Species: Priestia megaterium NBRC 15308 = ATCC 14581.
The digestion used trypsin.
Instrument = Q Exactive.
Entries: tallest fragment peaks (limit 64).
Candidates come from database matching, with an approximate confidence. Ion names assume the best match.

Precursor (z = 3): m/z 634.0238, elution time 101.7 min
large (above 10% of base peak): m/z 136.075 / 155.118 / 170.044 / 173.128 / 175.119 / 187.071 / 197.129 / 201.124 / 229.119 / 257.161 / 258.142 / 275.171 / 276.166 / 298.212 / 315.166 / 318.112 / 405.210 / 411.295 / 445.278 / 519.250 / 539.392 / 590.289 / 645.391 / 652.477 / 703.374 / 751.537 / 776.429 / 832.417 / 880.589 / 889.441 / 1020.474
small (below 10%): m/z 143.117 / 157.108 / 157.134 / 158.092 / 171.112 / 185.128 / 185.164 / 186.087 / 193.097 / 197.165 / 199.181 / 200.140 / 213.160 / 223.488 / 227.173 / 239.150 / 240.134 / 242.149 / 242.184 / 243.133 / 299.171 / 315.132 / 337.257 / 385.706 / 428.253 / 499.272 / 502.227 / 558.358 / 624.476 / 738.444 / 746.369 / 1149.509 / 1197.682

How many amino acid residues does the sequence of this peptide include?
Number of residues: 17.

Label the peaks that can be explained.
175.119 -> y1 | 276.166 -> y2 | 405.210 -> y3 | 519.250 -> y4 | 590.289 -> y5 | 703.374 -> y6 | 832.417 -> y7 | 889.441 -> y8 | 1020.474 -> y9 | 1149.509 -> y10 | 242.184 -> b2 | 539.392 -> b5 | 652.477 -> b6 | 751.537 -> b7 | 880.589 -> b8 | 1197.682 -> b11 | 157.108 -> y1-H2O | 158.092 -> y1-NH3 | 502.227 -> y4-NH3 | 337.257 -> b3-H2O | 624.476 -> a6 | 157.134 -> int LA-CO | 185.128 -> int LA | 185.164 -> int LV-CO | 186.087 -> int AN | 187.071 -> int GE | 199.181 -> int LL-CO | 201.124 -> int VE-CO | 213.160 -> int LV | 227.173 -> int LL | 229.119 -> int VE | 243.133 -> int EL | 298.212 -> int LLA | 299.171 -> int LAN | 315.132 -> int ANE | 318.112 -> int EMG | 411.295 -> int LLAL

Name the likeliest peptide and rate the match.
  KLLALLVEMGELANETR (prob. 99%)

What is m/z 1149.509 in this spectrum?
Identity of m/z 1149.509: y10 - the last 10 residues (EMGELANETR), charge 1+.